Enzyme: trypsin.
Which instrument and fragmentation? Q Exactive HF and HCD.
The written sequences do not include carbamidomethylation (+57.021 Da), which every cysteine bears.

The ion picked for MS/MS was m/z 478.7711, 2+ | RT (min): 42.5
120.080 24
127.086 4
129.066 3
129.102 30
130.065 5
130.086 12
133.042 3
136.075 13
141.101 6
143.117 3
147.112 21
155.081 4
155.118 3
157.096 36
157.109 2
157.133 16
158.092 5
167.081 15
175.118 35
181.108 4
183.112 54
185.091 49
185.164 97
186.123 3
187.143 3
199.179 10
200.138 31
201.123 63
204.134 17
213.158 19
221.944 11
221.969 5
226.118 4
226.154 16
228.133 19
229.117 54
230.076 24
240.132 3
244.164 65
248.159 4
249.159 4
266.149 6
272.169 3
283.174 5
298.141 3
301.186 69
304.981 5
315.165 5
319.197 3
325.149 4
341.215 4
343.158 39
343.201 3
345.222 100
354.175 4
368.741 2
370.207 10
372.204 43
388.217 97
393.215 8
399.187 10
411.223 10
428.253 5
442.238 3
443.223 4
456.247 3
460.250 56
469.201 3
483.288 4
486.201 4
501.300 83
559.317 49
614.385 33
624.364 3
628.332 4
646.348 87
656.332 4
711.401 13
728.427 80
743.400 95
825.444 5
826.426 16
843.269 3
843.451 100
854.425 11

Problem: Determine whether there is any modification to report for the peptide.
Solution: No reportable modification.

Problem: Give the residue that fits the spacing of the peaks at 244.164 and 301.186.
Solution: Delta = 57.022; match: glycine (G) (residue mass 57.021).

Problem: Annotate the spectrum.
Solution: 843.451 y(8) | 388.217 y(4) | 501.300 y(5) | 728.427 y(7) | 301.186 y(3) | 244.164 y(2) | 201.123 a(2) | 229.117 b(2) | 343.158 b(3) | 614.385 y(6) | 200.138 NI-28 internal | 129.102 y(1)-18 | 230.076 DN internal | 147.112 y(1) | 228.133 NI internal | 826.426 y(8)-17 | 226.154 y(2)-18 | 711.401 y(7)-17 | 130.086 y(1)-17 | 370.207 y(4)-18 | 283.174 y(3)-18 | 315.165 a(3) | 825.444 y(8)-18 | 483.288 y(5)-18 | 155.081 GP internal | 127.086 GP-28 internal | 325.149 b(3)-18 | 341.215 NIL internal | 456.247 b(4)

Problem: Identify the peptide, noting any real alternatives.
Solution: LDNILSGPK
ID confidence: near certain, 99%
Lower-ranked matches: none found

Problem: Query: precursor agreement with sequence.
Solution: Theoretical m/z = 478.7742, thus error = -6.5 ppm.

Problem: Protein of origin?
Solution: DENN domain-containing protein 4C (Dennd4c, A6H8H2), residues 1346 to 1354.

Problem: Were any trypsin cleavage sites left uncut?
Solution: No missed sites.